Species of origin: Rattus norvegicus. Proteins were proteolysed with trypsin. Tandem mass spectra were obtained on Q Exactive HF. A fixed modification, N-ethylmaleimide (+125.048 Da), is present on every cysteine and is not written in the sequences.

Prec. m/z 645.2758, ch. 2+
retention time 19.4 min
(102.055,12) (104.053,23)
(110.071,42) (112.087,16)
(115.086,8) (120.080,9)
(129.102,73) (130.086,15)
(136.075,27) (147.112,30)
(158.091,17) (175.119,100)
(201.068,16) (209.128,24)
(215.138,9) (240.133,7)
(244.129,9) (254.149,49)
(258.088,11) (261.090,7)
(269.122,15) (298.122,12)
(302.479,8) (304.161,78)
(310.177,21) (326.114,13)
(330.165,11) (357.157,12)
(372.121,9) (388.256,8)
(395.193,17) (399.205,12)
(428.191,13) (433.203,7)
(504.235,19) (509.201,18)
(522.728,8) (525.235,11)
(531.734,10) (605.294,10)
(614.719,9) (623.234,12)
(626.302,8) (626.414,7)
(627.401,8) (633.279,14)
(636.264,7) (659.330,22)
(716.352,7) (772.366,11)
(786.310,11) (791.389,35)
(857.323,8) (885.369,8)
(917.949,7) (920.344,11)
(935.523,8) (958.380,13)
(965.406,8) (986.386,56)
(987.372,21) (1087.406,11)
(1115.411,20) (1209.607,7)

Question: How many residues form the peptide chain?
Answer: Length: 10 residues.

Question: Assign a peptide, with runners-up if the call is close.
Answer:
1. (-17.03)-QEMEREAEER | 0.99

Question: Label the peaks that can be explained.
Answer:
imm(E) 102.055
imm(M) 104.053
imm(R-NH3) 112.087
y1-NH3 158.091
y1 175.119
y2 304.161
b3 372.121
y6²⁺ 395.193
y3 433.203
y4 504.235
y8²⁺ 525.235
y5 633.279
p-H2O²⁺ 636.264
y6-NH3 772.366
b6 786.310
b8 986.386
b9 1115.411

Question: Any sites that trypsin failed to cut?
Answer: 1 missed: after R5.

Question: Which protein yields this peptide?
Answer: Troponin I, cardiac muscle (Tnni3, P23693), residues 60 to 69.

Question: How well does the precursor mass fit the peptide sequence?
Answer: The theoretical value, m/z 645.2750, yields a relative error of +1.3 ppm.